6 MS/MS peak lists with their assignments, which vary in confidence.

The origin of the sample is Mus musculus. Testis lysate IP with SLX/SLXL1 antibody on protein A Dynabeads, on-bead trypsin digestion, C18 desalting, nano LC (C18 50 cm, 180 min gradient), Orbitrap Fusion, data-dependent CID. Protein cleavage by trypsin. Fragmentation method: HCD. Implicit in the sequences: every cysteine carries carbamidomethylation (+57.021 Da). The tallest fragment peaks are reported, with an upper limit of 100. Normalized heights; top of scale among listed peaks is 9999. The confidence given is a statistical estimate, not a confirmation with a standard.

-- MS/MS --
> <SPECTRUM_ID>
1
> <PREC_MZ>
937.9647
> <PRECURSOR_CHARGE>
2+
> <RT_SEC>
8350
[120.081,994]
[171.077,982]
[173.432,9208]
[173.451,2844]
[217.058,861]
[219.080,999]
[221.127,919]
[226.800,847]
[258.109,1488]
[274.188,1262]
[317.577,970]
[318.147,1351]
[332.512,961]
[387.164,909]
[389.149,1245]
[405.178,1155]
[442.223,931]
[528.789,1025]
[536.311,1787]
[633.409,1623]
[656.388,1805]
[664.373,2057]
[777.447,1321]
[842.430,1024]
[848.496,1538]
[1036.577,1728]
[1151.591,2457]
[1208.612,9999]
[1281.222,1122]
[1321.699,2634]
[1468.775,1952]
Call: MSSTFIGN(deam)STAIQELFK
Confidence in the match: 0.98
Peaks accounted for:
m/z 120.081: imm F
m/z 219.080: b2
m/z 258.109: int(QE)
m/z 389.149: b4-H2O
m/z 536.311: y4
m/z 664.373: y5
m/z 777.447: y6
m/z 848.496: y7
m/z 1036.577: y9
m/z 1151.591: y10
m/z 1208.612: y11
m/z 1321.699: y12
m/z 1468.775: y13

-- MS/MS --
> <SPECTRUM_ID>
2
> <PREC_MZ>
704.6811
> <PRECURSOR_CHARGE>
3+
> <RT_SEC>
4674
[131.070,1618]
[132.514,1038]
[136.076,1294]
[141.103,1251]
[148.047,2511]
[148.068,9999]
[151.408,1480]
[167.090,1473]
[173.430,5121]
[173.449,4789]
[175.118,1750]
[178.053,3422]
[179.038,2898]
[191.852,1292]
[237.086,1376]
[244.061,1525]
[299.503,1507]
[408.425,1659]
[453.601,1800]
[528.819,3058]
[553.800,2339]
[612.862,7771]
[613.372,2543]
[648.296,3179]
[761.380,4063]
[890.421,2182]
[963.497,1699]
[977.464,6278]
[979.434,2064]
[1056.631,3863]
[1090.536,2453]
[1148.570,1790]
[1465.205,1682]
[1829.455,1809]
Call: VRDKYETELSELEQSER as its M+1 isotope
Confidence in the match: 0.90
Peaks accounted for:
m/z 136.076: imm Y
m/z 175.118: y1
m/z 648.296: y5
m/z 761.380: y6
m/z 890.421: y7
m/z 977.464: y8
m/z 1090.536: y9

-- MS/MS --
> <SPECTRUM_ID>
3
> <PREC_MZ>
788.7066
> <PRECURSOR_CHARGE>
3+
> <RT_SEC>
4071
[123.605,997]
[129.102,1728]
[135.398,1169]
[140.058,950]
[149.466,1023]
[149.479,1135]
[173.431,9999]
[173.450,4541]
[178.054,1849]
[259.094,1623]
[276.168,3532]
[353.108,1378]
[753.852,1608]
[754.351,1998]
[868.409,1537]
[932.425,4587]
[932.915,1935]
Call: EEIKEEVFQEPAEEERDTR as its M+1 isotope
Confidence in the match: 0.60
Not ruled out: something unlisted (0.40)
Peaks accounted for:
m/z 259.094: b2
m/z 276.168: y2
m/z 753.852: y12++
m/z 754.351: y12++ 13C
m/z 932.425: y15++

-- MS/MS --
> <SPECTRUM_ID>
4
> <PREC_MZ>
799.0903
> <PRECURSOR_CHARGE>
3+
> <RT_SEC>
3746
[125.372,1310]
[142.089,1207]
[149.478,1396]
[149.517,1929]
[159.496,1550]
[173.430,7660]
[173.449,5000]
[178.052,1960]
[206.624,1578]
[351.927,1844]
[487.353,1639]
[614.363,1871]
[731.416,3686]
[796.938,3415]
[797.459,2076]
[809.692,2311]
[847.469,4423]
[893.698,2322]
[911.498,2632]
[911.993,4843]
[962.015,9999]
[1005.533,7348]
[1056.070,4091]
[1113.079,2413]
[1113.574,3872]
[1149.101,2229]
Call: VANTSTQTMGPR(me)PAAAAAAATPAVR
Confidence in the match: 0.35
Not ruled out: something unlisted (0.65)
Peaks accounted for:
m/z 614.363: y6
m/z 731.416: y16++
m/z 796.938: y17++
m/z 847.469: y18++
m/z 911.498: y19++
m/z 911.993: y19++ 13C
m/z 962.015: y20++
m/z 1005.533: y21++
m/z 1113.079: y23++
m/z 1113.574: y23++ 13C

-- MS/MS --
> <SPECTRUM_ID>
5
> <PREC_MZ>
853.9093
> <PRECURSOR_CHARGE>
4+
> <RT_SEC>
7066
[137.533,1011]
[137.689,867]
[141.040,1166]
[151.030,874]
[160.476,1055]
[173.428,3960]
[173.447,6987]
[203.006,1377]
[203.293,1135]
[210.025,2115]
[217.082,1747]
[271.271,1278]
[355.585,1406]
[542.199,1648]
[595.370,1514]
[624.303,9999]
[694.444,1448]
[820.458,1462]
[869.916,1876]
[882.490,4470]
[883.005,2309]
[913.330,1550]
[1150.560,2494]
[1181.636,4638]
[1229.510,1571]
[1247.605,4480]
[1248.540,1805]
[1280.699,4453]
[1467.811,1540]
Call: TPSHCSCTTSELSEAPSLSVVGSDLDVGILHR as its M+1 isotope
Confidence in the match: 0.60
Not ruled out: something unlisted (0.40)
Peaks accounted for:
m/z 595.370: y5
m/z 694.444: y6
m/z 882.490: y17++
m/z 913.330: b8-H2O
m/z 1181.636: y11
m/z 1280.699: y12

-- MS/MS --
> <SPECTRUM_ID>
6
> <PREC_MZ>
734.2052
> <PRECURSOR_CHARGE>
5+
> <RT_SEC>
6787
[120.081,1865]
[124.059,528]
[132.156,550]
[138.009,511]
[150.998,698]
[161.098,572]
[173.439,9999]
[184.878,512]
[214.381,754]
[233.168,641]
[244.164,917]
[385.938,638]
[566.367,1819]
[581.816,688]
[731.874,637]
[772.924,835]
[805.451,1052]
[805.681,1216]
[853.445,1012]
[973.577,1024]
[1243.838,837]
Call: IEPRIPKPSTPPGSSCPPGNILGGPSVFIFPPKPK as its M+1 isotope
Confidence in the match: 0.60
Not ruled out: something unlisted (0.40)
Peaks accounted for:
m/z 120.081: imm F
m/z 244.164: y2
m/z 566.367: y5
m/z 772.924: b15++
m/z 973.577: y8